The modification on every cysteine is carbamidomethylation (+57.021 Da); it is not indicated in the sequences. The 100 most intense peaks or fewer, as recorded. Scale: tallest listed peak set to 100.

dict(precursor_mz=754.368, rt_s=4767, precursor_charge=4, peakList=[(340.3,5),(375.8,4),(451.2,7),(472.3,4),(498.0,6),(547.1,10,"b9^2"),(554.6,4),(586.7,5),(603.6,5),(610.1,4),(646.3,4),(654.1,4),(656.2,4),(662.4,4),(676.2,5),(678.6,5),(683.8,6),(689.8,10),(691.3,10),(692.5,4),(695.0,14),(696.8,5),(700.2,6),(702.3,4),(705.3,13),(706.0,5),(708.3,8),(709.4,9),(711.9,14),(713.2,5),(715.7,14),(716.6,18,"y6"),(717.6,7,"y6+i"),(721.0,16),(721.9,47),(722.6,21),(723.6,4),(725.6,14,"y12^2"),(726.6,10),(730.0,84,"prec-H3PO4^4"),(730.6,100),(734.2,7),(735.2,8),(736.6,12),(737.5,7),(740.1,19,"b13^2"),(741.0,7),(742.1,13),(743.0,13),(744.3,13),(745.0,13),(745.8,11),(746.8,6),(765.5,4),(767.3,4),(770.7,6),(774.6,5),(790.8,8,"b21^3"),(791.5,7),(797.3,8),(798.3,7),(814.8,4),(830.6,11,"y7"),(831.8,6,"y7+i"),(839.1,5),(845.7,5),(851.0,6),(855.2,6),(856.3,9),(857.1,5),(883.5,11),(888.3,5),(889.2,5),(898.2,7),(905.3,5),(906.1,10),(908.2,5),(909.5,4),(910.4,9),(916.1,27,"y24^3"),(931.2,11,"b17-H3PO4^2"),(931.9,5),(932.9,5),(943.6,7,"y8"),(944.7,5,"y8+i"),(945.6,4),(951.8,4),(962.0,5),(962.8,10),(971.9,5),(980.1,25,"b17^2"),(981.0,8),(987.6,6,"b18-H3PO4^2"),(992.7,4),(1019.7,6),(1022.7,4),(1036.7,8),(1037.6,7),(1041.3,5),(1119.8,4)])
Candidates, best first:
#1 LRPSRS[+79.9663]AEDLTDGSYDDILNAEQLKK [uncertain]
#2 LRPS[+79.9663]RSAEDLTDGSYDDILNAEQLKK [uncertain]
Source protein: Armadillo repeat-containing protein 10 (Armc10, Q9D0L7)
Location: 38-63

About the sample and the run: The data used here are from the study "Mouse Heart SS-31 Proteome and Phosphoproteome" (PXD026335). Sample species: Mus musculus. The study asks how aging changes the heart proteome and phosphoproteome in mice, and whether the mitochondria-targeted peptide elamipretide (SS-31) reverses these changes. Hearts from young mice, old mice, and old mice treated with elamipretide for 8 weeks were analysed by label-free shotgun proteomics. The sample: material: heart; extract: phosphopeptide enrichment (Fe-IMAC); method: LTQ Orbitrap Velos, CID ion trap MS/MS. The peptides come from proteins digested with trypsin. Fragmentation used: CID. Fragment masses are of low resolution, good to about 0.5 m/z.